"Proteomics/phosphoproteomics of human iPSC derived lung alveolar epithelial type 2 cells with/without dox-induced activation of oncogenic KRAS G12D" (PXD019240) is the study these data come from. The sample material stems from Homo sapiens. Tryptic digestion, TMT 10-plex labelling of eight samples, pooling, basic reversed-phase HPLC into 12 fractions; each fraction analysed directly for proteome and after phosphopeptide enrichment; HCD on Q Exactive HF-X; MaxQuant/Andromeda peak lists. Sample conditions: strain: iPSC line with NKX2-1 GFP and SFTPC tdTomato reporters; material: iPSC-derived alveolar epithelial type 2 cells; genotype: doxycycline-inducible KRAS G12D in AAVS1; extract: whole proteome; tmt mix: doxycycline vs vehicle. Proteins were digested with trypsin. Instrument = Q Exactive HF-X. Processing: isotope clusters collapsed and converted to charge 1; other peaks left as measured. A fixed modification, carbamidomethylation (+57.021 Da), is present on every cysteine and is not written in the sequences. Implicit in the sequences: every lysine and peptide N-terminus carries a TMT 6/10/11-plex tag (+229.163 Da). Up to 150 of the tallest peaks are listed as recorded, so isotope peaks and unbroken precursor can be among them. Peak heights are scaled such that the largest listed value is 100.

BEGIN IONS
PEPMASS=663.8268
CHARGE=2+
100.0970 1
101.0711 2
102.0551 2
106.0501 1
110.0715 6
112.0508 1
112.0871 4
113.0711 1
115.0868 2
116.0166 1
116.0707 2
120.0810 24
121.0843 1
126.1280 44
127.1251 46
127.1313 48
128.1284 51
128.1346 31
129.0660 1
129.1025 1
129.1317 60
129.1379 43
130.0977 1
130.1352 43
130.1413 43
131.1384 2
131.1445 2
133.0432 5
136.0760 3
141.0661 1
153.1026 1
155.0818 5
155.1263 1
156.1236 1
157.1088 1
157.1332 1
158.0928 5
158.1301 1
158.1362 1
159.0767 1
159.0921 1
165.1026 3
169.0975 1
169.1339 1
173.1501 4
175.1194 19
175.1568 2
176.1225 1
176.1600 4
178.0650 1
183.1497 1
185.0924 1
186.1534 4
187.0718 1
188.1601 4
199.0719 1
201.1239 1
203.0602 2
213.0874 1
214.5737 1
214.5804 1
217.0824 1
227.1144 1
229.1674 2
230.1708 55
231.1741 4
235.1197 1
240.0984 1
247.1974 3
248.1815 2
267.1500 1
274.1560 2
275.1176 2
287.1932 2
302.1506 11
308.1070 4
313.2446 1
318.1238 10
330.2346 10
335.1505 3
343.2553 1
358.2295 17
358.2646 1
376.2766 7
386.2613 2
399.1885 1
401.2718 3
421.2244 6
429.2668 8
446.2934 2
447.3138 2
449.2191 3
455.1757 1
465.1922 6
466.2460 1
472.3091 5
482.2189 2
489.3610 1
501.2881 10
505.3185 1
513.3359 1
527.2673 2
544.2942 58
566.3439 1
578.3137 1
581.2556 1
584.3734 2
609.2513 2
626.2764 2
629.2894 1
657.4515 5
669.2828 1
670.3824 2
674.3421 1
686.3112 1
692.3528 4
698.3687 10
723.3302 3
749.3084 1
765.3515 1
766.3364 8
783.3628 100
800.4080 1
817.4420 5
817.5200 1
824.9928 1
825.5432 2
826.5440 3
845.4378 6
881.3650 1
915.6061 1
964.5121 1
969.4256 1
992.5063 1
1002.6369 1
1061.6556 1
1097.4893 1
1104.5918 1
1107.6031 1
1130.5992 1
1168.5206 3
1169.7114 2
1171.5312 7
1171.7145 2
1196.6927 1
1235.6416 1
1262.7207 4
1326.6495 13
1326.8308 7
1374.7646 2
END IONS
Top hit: QADPGFFCR (0.99)
Modifications: only the fixed ones; Chemical formula: C56[13C]4H88N15[15N]O16S; Monoisotopic mass: 1325.6389 Da; Error: +0.1 ppm; Intensity explained: 82%; Bonds covered: 8 of 8; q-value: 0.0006; Source protein: Phosphomevalonate kinase (PMVK, Q15126); Location: 85-93; Taxon: Homo sapiens
Annotation: 101.0711 imm. Q; 112.0871 imm. R-NH3; 120.0810 imm. F; 121.0843 imm. F+i; 126.1280 reporter; 127.1251 reporter; 127.1313 reporter; 128.1284 reporter; 128.1346 reporter; 129.1317 reporter; 129.1379 reporter; 130.1352 reporter; 130.1413 reporter; 131.1384 reporter; 131.1445 reporter; 133.0432 imm. C(cam); 155.0818 int PG; 157.1088 y1-H2O; 158.0928 y1-NH3; 159.0767 int AD-CO; 175.1194 y1; 176.1225 y1+i; 185.0924 int DP-CO; 187.0718 int AD; 213.0874 int DP; 230.1708 cleaved tag; 231.1741 cleaved tag+i; 302.1506 int PGF; 308.1070 int FC; 318.1238 y2-NH3; 330.2346 a1; 335.1505 y2; 358.2295 b1; 401.2718 a2; 429.2668 b2; 449.2191 int PGFF; 455.1757 int FFC; 465.1922 y3-NH3; 482.2189 y3; 527.2673 b3-NH3; 544.2942 b3; 609.2513 int PGFFC; 629.2894 y4; 669.2828 y5-NH3; 686.3112 y5; 698.3687 b5; 766.3364 y6-NH3; 783.3628 y6; 817.4420 a6; 845.4378 b6; 881.3650 y7-NH3; 964.5121 a7; 969.4256 y8; 992.5063 b7; 1326.6495 parent